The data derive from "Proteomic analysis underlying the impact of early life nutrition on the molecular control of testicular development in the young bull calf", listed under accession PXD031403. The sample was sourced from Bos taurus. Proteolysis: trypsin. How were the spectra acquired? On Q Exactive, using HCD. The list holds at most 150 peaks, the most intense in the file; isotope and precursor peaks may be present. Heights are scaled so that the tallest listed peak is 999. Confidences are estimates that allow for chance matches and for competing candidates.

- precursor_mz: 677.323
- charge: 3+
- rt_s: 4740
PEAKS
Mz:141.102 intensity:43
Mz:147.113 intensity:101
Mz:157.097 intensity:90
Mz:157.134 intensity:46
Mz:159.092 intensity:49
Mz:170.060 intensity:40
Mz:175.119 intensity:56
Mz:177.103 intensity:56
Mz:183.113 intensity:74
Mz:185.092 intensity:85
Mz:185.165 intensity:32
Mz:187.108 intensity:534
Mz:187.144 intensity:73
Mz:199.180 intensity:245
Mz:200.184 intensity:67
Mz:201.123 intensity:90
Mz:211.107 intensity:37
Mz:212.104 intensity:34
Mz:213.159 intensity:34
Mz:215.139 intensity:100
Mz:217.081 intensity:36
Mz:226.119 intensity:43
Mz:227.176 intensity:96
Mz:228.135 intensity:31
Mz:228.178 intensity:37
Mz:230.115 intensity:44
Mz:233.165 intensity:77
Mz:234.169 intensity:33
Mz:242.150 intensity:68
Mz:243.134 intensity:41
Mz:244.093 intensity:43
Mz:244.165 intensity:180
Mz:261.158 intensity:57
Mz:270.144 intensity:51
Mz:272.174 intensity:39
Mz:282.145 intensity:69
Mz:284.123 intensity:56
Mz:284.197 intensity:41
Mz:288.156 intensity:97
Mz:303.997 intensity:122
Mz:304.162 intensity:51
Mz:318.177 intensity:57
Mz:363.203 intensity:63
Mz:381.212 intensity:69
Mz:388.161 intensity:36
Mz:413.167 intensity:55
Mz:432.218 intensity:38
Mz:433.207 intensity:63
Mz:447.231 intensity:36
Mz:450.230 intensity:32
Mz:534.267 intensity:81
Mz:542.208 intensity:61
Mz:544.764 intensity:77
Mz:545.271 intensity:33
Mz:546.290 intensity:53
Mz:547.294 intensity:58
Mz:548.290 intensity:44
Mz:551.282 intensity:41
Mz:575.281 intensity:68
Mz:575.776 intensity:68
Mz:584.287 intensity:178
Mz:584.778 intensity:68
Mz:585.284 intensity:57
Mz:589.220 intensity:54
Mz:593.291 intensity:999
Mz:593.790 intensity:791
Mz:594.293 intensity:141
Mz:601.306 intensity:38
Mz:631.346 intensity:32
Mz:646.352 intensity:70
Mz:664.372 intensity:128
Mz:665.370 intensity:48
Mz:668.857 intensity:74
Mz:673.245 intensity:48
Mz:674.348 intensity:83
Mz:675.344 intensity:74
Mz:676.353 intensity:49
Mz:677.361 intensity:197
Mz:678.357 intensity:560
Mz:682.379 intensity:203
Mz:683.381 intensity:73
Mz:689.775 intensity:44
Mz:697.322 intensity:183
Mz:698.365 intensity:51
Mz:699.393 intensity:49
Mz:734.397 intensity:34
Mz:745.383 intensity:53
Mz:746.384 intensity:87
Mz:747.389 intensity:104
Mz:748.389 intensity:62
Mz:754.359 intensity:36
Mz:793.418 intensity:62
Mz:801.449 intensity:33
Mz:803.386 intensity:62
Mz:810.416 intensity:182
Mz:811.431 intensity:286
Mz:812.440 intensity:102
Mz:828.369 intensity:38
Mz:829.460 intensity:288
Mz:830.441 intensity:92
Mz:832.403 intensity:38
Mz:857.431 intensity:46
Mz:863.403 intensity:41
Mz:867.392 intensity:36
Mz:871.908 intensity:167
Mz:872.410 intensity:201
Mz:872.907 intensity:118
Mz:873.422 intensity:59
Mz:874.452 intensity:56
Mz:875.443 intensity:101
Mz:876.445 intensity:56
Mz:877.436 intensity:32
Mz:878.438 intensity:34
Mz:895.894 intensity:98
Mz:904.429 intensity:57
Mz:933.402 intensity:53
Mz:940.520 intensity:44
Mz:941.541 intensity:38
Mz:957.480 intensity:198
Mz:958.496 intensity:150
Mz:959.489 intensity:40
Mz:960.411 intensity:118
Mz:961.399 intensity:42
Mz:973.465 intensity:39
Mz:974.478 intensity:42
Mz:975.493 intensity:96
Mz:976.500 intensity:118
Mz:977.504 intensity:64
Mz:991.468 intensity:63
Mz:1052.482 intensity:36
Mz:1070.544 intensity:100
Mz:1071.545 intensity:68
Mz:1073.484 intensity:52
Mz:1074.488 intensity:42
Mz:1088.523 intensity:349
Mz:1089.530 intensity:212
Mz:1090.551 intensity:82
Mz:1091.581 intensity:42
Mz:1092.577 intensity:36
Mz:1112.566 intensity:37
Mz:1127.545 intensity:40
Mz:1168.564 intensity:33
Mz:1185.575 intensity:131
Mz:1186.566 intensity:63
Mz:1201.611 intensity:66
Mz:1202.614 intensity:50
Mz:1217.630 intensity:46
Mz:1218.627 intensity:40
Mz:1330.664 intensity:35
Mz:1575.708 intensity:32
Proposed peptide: TK[+58.0055]PADEEMLFIYSHYK
Confidence: 40%
Also possible: nothing close
Neutral mass: 2028.947 Da
Peak labels: 147.113 y_1; 270.144 b_2-H2O; 288.156 b_2; 447.231 y_3; 534.267 y_4; 601.306 y_9^2; 810.416 y_6; 863.403 y_14-NH3^2; 871.908 y_14^2; 872.410 y_14^2 13C; 872.907 y_14^2 13C2; 957.480 y_7; 1073.484 b_9; 1074.488 b_9 13C; 1201.611 y_9; 1202.614 y_9 13C; 1330.664 y_10